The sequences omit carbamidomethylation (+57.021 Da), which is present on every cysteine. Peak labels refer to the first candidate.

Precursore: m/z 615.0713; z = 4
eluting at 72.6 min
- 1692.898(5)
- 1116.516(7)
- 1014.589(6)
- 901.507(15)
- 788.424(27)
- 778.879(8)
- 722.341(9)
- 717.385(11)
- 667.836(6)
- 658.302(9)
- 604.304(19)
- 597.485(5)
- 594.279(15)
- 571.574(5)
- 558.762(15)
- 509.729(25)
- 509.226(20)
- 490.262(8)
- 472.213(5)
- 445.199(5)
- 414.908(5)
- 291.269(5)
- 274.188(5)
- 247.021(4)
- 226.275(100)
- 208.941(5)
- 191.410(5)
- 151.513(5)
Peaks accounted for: 274.188 [y2+ +VR] | 490.262 [y4+ +SE] | 604.304 [y5+ +N] | 717.385 [y6+ +L] | 788.424 [y7+ +A] | 901.507 [y8+ +L] | 1014.589 [y9+ +L] | 445.199 [b9++] | 509.226 [b10++ +Q] | 1116.516 [b11+ +V] | 558.762 [b11++] | 594.279 [b12++ +A] | 658.302 [b13++ +Q] | 722.341 [b14++ +Q] | 778.879 [b15++ +L] | 509.729 [b10++ iso1]
Interpretation: HEGAHASQAQVAQQLLALNSEVR
Estimated confidence: secure
Formula: C103H169N35O35; Explained intensity: 56%; Source protein: Uncharacterized protein (CHLRE_18g749797v5, A0A2K3CNK3); Residues: 234-256; Organism: Chlamydomonas reinhardtii

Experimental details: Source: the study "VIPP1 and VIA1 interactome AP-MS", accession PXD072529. The study covers Synechocystis sp. PCC 6803 and Chlamydomonas reinhardtii. Recorded for this sample: extract: co-immunoprecipitation eluate, in-gel trypsin digest. The sample was digested using trypsin. The spectra were recorded with HCD fragmentation.